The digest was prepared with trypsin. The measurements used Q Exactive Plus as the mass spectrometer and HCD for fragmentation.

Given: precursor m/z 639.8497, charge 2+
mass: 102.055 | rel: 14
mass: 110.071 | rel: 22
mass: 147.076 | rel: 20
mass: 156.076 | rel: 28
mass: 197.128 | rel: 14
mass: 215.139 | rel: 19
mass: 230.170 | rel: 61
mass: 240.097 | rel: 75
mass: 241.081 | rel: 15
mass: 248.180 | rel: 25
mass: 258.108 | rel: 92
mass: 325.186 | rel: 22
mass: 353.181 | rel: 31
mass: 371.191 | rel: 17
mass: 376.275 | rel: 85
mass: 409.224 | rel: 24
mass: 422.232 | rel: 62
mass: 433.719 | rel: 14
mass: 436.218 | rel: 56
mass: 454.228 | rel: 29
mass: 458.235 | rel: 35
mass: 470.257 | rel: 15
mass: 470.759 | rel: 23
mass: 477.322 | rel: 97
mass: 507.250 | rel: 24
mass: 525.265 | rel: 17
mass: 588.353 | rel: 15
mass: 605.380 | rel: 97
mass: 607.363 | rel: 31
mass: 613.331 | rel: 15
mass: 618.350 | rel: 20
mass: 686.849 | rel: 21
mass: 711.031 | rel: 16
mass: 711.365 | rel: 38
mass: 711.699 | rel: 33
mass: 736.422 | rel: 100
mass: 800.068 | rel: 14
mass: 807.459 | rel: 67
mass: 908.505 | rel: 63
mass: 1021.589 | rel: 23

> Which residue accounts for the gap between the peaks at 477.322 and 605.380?
Subtraction gives 128.058, which matches the residue mass of glutamine (Q) (128.059).

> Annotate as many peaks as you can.
376.275 [y1+ +K[TMT6plex]], 477.322 [y2+ +T], 605.380 [y3+ +Q], 736.422 [y4+ +M], 807.459 [y5+ +A], 908.505 [y6+ +T], 1021.589 [y7+ +L], 258.108 [b2+ +EQ], 371.191 [b3+ +L], 588.353 [y3-NH3+], 240.097 [b2-H2O+], 241.081 [b2-NH3+], 353.181 [b3-H2O+], 454.228 [b4-H2O+], 525.265 [b5-H2O+], 102.055 [a1+], 197.128 [int. LT-H2O], 215.139 [int. LT], 230.170 [whole tag]

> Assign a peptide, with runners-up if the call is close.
{"EQLTAMQTK[TMT6plex]": 0.99}